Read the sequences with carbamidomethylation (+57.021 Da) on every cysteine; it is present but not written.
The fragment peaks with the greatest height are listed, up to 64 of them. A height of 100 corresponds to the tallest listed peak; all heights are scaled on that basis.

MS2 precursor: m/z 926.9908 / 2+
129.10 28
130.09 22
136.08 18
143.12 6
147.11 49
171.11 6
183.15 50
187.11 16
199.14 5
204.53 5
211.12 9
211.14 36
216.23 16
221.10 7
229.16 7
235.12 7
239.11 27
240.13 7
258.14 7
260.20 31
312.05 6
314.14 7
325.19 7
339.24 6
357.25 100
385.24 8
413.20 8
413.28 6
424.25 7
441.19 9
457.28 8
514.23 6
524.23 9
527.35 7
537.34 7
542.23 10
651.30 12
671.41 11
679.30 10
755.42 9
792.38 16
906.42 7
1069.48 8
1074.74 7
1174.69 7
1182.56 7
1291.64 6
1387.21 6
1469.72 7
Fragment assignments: y3 357.25; internal LP-CO 183.15; y1 147.11; internal LP 211.14; y2 260.20; y1-H2O 129.10; internal TH 239.11; y1-NH3 130.09; immonium Y 136.08; b7 792.38; a6 651.30; y7 671.41; b6 679.30; b5 542.23; b5-H2O 524.23; b4 441.19; b9 1069.48; a4 413.20; y5 527.35; internal IGS 258.14; y11 1174.69; internal TH-H2O 221.10; b8 906.42; b10 1182.56; internal IGS-H2O 240.13; y3-H2O 339.24; internal IG-CO 143.12; internal IG 171.11
Leading candidate: AMTHTHINYIGSGLPLK
Confidence: very high
Chemical formula: C83H133N23O23S; Theoretical neutral mass: 1851.9665 Da; Precursor error: +0.3 ppm; Matched intensity: 76%; Bond coverage: 11 of 16; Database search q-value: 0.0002; Protein: Aldehyde ferredoxin oxidoreductase (PMI0069, B4EU06); Position in protein: 493-509; Precursor neutral mass: 1851.967 Da; Cleavage: one end was not made by the enzyme

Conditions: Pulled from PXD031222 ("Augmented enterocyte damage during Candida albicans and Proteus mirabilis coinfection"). Species in the dataset: Candida albicans and Proteus mirabilis HI4320. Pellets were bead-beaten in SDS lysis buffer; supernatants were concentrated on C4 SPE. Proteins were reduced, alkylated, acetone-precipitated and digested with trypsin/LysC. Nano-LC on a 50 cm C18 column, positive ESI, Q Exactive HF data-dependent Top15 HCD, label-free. Sample conditions: strain: HI4320; medium: KBM cell culture medium; treatment: none (unconditioned medium); time: 5 h. Proteolysis: trypsin. The measurements were made on Q Exactive HF.